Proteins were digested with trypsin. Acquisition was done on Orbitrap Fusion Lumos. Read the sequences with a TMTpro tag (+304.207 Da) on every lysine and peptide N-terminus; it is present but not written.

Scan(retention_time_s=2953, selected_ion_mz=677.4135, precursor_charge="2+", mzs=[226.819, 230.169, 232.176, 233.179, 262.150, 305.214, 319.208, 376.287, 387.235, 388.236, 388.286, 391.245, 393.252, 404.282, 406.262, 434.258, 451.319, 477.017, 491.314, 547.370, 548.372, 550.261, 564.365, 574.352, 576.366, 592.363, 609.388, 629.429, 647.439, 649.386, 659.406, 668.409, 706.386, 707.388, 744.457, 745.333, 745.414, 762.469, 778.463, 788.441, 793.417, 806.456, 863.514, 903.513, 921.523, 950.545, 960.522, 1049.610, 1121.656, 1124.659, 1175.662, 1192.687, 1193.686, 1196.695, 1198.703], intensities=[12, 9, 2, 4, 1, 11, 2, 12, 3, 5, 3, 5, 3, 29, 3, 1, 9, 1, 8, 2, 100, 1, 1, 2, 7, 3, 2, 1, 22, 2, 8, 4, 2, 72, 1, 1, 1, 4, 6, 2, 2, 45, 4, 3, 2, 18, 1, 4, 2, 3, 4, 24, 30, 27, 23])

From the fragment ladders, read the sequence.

Precursor record: m/z 677.4135 | charge 2+ | neutral mass 1352.812 Da.

y series from the C-terminal end, starting value H2O + H+ (19.018):
y1 451.319: +432.301 = K(+304.21)
y2 548.372: +97.053 = P
y3 647.439: +99.067 = V
y4 762.469: +115.030 = D
y5 863.514: +101.045 = T
y6 950.545: +87.031 = S
Mass difference, last y ion to MH+: 403.27 = V with the terminal +304.21

b series | from N-terminus | start H+ (1.007):
b1 404.282: +403.275 = V with the terminal +304.21
b2 491.314: +87.032 = S
b3 592.363: +101.049 = T
b4 707.388: +115.025 = D
b5 806.456: +99.068 = V
b6 903.513: +97.057 = P
From the last b ion up to MH+ less water: 432.30 = K(+304.21)

The matched peptide reads VSTDVPK and has a calculated mass of 1352.816 Da.

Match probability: 99%
Labelled peaks: intact tag (305.214), a1 (376.287), b1 (404.282), y1 (451.319), b2 (491.314), y2 (548.372), a3 (564.365), b3-H2O (574.352), b3 (592.363), y3-H2O (629.429), y3 (647.439), prec-H2O²⁺ (668.409), b4 (707.388), y4-H2O (744.457), y4 (762.469), a5 (778.463), b5-H2O (788.441), b5 (806.456), y5 (863.514), b6 (903.513), y6 (950.545)